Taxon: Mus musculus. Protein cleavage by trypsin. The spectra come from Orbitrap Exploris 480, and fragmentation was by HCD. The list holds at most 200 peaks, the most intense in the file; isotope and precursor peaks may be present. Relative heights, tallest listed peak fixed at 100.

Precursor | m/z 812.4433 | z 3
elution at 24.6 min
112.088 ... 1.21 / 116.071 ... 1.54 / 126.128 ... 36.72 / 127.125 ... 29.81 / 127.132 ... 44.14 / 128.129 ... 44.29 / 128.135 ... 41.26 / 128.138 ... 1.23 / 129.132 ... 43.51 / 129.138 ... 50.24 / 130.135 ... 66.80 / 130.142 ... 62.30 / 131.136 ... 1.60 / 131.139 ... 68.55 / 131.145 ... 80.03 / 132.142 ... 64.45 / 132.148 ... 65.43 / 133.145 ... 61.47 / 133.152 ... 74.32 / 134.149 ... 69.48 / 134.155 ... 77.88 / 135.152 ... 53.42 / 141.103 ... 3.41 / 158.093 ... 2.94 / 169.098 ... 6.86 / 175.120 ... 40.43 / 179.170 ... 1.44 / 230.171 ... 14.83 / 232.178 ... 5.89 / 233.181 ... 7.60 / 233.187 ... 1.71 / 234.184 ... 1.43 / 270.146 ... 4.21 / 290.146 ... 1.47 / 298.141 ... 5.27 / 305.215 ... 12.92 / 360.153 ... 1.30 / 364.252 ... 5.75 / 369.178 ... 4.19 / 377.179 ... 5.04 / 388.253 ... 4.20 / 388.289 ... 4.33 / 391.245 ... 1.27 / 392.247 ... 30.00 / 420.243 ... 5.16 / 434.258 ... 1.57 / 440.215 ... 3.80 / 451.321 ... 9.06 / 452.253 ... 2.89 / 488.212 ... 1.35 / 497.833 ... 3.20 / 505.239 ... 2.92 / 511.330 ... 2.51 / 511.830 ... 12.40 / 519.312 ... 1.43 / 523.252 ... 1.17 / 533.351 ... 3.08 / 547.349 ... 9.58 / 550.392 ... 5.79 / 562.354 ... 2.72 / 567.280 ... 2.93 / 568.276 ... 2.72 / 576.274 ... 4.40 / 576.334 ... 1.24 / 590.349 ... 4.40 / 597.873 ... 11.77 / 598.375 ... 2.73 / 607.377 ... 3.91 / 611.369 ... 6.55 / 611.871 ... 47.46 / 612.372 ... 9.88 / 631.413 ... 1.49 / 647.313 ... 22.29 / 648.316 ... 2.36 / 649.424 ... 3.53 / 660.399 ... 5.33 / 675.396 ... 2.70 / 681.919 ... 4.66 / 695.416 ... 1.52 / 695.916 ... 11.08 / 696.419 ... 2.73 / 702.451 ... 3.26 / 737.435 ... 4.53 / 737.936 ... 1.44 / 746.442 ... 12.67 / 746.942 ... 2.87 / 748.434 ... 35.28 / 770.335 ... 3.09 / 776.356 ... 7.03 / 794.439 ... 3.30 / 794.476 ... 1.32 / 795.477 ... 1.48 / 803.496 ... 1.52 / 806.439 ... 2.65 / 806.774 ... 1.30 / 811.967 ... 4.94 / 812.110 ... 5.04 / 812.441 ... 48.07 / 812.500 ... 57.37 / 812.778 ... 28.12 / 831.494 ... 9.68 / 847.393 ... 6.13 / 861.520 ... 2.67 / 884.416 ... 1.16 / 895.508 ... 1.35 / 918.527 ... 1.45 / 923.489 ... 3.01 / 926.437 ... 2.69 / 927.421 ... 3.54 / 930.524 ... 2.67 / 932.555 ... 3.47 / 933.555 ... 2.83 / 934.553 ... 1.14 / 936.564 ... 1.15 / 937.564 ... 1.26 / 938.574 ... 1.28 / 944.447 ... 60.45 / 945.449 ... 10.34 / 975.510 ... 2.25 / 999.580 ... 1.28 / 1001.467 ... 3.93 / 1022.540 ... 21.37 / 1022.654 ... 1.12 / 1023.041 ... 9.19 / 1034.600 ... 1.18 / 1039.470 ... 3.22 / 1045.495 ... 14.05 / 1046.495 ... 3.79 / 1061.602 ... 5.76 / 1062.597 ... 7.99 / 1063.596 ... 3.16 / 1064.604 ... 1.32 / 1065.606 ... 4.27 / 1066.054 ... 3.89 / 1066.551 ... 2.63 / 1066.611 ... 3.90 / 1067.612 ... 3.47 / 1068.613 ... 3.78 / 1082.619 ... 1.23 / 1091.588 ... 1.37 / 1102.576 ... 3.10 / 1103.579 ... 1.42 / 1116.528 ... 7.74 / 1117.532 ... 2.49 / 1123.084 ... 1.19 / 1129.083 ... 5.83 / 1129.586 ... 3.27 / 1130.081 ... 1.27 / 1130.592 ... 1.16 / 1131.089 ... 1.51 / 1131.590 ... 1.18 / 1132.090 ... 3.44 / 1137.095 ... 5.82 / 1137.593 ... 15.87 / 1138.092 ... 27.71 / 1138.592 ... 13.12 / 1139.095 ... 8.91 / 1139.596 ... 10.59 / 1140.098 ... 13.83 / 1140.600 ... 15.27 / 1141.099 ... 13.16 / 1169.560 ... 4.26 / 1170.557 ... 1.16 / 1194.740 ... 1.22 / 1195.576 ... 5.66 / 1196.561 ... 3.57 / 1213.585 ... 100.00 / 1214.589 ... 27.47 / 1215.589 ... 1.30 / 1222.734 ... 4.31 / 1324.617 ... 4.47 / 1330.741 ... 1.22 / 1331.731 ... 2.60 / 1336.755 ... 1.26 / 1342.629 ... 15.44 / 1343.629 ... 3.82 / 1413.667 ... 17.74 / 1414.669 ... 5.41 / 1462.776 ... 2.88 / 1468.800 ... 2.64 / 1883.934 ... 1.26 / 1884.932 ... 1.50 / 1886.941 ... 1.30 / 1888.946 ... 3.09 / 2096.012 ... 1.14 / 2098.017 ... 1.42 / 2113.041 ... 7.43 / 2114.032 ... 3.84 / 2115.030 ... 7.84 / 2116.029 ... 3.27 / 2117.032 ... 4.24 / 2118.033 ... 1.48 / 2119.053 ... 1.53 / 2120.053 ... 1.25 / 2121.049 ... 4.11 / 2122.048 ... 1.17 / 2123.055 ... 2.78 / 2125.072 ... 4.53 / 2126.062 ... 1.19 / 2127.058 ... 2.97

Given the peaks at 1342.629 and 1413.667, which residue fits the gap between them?
Delta = 71.038; match: alanine (A) (residue mass 71.037).

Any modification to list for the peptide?
Yes, the peptide has a TMTpro tag on the N-terminus and a TMTpro tag on K4.

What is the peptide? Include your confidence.
(tmtpro)-SPTK(tmtpro)AEPATPAEAAQSDR
ID confidence: 0.99

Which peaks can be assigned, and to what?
{"175.120": "y1 +R", "290.146": "y2 +D", "377.179": "y3 +S", "505.239": "y4 +Q", "576.274": "y5 +A", "647.313": "y6 +A", "776.356": "y7 +E", "847.393": "y8 +A", "944.447": "y9 +P", "1045.495": "y10 +T", "523.252": "y10^2", "1116.528": "y11 +A", "1213.585": "y12 +P", "1342.629": "y13 +E", "1413.667": "y14 +A", "923.489": "y15^2 +K(tmtpro)", "1022.540": "y17^2 +PT", "392.247": "b1 +(tmtpro)-S", "590.349": "b3 +PT", "1022.654": "b4 +K(tmtpro)", "511.830": "b4^2", "547.349": "b5^2 +A", "1222.734": "b6 +E", "611.871": "b6^2", "660.399": "b7^2 +P", "695.916": "b8^2 +A", "746.442": "b9^2 +T", "930.524": "b13^2", "158.093": "y1-NH3", "360.153": "y3-NH3", "488.212": "y4-NH3", "926.437": "y9-H2O", "927.421": "y9-NH3", "1195.576": "y12-H2O", "1196.561": "y12-NH3", "1324.617": "y13-H2O", "737.435": "b9-H2O^2", "364.252": "a1", "562.354": "a3", "1194.740": "a6", "806.439": "precursor-H2O^3", "812.441": "precursor^3", "141.103": "int. PA-CO", "169.098": "int. PA", "270.146": "int. PAT", "298.141": "int. AEP", "369.178": "int. AEPA", "440.215": "int. PAEAA", "567.280": "int. PATPAE", "568.276": "int. PAEAAQ", "631.413": "int. PTK(tmtpro)", "702.451": "int. PTK(tmtpro)A", "831.494": "int. PTK(tmtpro)AE", "112.088": "immonium R-NH3", "305.215": "cleaved tag", "126.128": "reporter ion", "127.125": "reporter ion", "127.132": "reporter ion", "128.129": "reporter ion", "128.135": "reporter ion", "128.138": "reporter ion", "129.132": "reporter ion", "129.138": "reporter ion", "130.135": "reporter ion", "130.142": "reporter ion", "131.136": "reporter ion", "131.139": "reporter ion", "131.145": "reporter ion", "132.142": "reporter ion", "132.148": "reporter ion", "133.145": "reporter ion", "133.152": "reporter ion", "134.149": "reporter ion", "134.155": "reporter ion", "135.152": "reporter ion", "612.372": "b6^2+i", "648.316": "y6+i", "696.419": "b8^2+i", "737.936": "b9-H2O^2+i", "746.942": "b9^2+i", "806.774": "precursor-H2O^3+i", "812.778": "precursor^3+i", "945.449": "y9+i", "1023.041": "y17^2+i", "1046.495": "y10+i", "1117.532": "y11+i", "1214.589": "y12+i", "1215.589": "y12+2i", "1343.629": "y13+i", "1414.669": "y14+i"}

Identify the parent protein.
Myb-binding protein 1A (Mybbp1a, Q7TPV4), residues 6 to 23.

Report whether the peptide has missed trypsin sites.
1, located after K4.

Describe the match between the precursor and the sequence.
The m/z calculates to 812.4389, so the error is +5.4 ppm.

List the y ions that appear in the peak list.
y1, y2, y3, y4, y5, y6, y7, y8, y9, y10, y11, y12, y13, y14, y15 and y17.